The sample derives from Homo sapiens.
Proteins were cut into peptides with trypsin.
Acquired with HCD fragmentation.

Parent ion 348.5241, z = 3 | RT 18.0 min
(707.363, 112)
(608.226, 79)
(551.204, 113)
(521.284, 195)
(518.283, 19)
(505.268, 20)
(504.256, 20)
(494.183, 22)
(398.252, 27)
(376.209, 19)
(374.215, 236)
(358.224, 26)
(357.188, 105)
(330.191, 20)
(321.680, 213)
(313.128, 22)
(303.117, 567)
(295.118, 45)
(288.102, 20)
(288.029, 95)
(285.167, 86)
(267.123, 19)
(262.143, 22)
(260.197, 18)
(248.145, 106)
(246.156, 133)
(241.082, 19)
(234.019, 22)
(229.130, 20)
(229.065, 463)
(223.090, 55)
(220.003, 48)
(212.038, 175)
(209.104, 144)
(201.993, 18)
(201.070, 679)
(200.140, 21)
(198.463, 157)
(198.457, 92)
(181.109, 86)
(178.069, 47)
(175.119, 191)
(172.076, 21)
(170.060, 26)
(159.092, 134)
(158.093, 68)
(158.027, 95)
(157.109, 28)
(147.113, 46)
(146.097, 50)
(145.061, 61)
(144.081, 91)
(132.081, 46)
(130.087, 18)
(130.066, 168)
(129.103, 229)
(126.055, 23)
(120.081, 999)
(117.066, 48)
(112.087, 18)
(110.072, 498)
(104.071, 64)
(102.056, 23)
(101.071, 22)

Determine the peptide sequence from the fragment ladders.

Charge 3+ and m/z 348.5241 put the neutral mass of the precursor at 1042.550 Da.

Reading from the C-terminal end, the y series starts at water plus a proton (19.018):
y1 175.119: +156.101 = R
y2 246.156: +71.037 = A
y3 374.215: +128.059 = Q
y4 521.284: +147.069 = F
y5 707.363: +186.079 = W
Last y ion to MH+: 336.19 = a gap that this step does not resolve

Partial sequence: [336.19]WFQAR.

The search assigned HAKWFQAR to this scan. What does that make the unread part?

336.19 Da is HAK, whose residues add up to 336.191.
Total: 1042.546 Da calculated, 1042.550 Da from the precursor.

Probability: 99%
Fragment annotation: y1 (175.119) | y2 (246.156) | y3 (374.215) | y4 (521.284) | y5 (707.363) | b2 (209.104) | b4++ (262.143) | y1-H2O (157.109) | y1-NH3 (158.093) | y2-NH3 (229.130) | y3-NH3 (357.188) | y4-NH3 (504.256) | b4-H2O (505.268) | a2 (181.109) | int. AK (200.140) | Q immonium (101.071) | H immonium (110.072) | R-NH3 immonium (112.087) | F immonium (120.081) | W immonium (159.092)